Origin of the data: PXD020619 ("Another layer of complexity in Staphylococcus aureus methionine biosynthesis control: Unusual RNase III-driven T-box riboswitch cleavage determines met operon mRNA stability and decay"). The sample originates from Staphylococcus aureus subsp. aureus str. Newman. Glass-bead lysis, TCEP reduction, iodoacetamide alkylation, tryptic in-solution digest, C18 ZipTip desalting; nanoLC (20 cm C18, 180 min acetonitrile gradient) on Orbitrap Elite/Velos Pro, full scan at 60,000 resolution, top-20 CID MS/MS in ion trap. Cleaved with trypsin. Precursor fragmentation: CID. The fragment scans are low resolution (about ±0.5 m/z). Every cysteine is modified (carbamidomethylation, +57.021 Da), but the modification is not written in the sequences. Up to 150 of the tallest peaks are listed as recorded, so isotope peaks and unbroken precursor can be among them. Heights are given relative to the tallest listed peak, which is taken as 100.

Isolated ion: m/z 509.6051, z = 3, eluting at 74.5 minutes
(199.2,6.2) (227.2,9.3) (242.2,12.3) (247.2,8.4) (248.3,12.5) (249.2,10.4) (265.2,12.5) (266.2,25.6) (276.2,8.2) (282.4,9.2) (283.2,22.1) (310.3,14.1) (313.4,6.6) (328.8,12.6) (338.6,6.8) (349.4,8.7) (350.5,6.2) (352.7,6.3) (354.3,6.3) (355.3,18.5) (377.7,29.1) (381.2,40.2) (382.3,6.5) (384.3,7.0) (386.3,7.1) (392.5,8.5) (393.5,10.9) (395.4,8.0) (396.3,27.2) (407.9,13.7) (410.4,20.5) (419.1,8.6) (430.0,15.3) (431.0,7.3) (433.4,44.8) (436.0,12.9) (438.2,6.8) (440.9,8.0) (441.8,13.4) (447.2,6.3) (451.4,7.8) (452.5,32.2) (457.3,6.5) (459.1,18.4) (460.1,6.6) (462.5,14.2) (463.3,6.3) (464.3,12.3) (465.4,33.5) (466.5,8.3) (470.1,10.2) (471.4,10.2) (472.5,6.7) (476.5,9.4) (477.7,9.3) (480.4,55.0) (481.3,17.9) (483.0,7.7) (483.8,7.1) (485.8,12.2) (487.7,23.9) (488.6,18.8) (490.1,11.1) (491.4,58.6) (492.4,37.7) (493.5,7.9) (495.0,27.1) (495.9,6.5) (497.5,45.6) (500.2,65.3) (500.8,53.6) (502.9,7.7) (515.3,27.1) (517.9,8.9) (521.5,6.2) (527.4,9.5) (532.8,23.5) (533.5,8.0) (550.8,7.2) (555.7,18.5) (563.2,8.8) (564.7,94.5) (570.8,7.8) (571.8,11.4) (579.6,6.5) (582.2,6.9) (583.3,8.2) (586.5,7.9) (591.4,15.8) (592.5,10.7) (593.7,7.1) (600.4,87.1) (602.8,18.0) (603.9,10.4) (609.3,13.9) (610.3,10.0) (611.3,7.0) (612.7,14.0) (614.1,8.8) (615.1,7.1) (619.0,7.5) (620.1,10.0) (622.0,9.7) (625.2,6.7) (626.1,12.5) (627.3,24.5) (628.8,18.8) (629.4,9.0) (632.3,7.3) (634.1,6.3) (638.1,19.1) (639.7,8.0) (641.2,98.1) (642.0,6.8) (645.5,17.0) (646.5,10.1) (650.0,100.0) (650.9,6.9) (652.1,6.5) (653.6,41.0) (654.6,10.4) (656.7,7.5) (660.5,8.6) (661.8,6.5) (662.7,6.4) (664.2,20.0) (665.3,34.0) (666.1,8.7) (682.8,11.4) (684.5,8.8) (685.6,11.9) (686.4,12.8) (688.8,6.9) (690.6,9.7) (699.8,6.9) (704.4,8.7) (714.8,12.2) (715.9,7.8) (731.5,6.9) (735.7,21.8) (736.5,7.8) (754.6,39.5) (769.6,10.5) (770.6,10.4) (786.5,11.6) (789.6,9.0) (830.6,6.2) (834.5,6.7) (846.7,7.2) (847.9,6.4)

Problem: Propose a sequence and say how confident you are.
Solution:
  EVVAVFQPHTFSR(+10.01) 99%

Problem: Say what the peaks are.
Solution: 377.7 y6^2, 381.2 b4-H2O, 382.3 b4-H2O M+1, 419.1 y3, 436.0 b8^2, 441.8 y7^2, 515.3 y8^2, 564.7 y9^2, 600.4 y10^2, 650.0 y11^2, 754.6 y6

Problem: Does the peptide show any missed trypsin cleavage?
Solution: None.